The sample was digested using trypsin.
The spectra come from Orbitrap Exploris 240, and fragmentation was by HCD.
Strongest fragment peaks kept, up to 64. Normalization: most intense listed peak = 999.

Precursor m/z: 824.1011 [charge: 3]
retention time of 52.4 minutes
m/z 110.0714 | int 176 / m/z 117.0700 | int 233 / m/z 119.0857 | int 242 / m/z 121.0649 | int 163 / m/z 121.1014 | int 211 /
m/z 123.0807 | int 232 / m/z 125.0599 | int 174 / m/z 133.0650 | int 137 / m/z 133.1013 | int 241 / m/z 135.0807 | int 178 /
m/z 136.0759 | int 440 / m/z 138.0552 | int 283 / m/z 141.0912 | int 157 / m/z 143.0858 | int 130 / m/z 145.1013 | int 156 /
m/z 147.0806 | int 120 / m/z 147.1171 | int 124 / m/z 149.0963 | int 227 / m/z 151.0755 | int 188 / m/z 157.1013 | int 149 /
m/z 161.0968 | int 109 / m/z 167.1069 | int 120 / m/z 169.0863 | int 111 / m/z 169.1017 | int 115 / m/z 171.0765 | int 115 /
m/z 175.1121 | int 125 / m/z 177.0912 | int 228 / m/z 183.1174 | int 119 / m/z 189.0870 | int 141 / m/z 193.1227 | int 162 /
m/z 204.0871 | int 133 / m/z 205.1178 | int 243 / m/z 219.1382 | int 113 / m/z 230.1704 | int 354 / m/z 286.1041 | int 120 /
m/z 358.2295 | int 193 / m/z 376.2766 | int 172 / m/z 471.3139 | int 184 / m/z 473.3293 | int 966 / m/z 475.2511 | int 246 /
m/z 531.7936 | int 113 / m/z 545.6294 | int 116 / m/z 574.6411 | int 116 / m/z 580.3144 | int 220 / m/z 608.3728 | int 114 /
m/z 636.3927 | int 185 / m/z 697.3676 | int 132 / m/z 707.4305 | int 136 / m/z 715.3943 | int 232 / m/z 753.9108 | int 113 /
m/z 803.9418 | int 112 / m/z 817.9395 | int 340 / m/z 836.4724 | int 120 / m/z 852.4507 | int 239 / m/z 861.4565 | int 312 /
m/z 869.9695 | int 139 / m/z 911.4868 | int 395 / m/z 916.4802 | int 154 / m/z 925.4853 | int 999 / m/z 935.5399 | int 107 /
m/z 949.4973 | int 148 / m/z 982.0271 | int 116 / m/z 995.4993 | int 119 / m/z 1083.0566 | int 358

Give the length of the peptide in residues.
Peptide length = 19 residues.

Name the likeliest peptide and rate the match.
[+229.1629]-QIHEEEIRELQSQISDTSV (prob. 0.99)

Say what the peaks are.
205.12 [y2], 358.23 [b1], 471.31 [b2], 608.37 [b3], 995.50 [b6], 697.37 [b9 2+], 753.91 [b10 2+], 817.94 [b11 2+], 861.46 [b12 2+], 925.49 [b13 2+], 982.03 [b14 2+], 1083.06 [b16 2+], 852.45 [b12-H2O 2+], 916.48 [b13-H2O 2+], 110.07 [Imm-H], 230.17 [tag ion]

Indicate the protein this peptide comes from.
Keratin, type II cytoskeletal 8 (Krt8, P11679), residues 232 to 250.

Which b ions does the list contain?
b1, b2, b3, b6, b9, b10, b11, b12, b13, b14 and b16.

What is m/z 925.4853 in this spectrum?
Ion: b13 2+. m/z: 925.4853. Corresponds to the first 13 residues (QIHEEEIRELQSQ), charge 2+.

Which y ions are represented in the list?
y2.